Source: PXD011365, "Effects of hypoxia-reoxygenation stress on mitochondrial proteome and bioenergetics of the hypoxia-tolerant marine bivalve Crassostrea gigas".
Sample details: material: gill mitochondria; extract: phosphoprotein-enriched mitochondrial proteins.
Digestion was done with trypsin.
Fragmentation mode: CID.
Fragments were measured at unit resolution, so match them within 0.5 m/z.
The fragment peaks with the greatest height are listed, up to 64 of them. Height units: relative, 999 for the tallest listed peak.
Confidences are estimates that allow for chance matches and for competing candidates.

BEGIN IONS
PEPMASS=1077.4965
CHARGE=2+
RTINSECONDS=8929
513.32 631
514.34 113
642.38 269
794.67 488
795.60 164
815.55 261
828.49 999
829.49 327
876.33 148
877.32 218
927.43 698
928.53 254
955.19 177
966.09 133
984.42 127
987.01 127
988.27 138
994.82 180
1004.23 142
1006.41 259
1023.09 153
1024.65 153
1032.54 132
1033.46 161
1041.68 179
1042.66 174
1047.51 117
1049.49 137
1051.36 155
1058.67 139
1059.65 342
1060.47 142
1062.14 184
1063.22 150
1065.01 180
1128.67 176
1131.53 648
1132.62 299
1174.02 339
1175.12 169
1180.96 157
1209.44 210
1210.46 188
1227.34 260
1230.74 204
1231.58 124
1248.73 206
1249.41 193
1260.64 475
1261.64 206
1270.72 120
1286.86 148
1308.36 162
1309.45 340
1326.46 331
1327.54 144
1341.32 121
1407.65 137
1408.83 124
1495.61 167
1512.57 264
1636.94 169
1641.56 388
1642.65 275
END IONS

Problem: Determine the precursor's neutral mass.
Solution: M = (m/z − 1.00728) × 2 = 2152.978 Da.

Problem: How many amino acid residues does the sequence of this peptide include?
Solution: The peptide has 18 residues.

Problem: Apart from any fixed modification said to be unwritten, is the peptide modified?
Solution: Yes, specifically carbamidomethylation on C4.

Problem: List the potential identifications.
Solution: EDIC[Carbamidomethyl]DNFEGFVWEPAVVK
Conf.: very high, 99%
Next best: none

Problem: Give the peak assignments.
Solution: y5 513.32, y5 iso1 514.34, y6 642.38, y7 828.49, y7 iso1 829.49, b7-H2O 876.33, b7-NH3 877.32, y8 927.43, y8 iso1 928.53, y10 1131.53, y10 iso1 1132.62, b10-H2O 1209.44, b10-H2O iso1 1210.46, b10 1227.34, y11 1260.64, y11 iso1 1261.64, b11-NH3 1309.45, b11 1326.46, b11 iso1 1327.54, y12 1407.65, y12 iso1 1408.83, b12-NH3 1495.61, b12 1512.57, b13 1641.56, b13 iso1 1642.65

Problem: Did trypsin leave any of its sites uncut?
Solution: None were missed.

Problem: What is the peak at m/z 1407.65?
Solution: The identity of the m/z 1407.65 peak is y12: the last 12 residues (FEGFVWEPAVVK), charge 1+.

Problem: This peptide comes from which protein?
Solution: T-complex protein 1 subunit eta (A0A8W8IMT1), residues 483 to 500; the same sequence is also encoded elsewhere (other genes: 4).

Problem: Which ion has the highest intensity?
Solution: At m/z 828.49: y7, corresponding to the last 7 residues (WEPAVVK), charge 1+.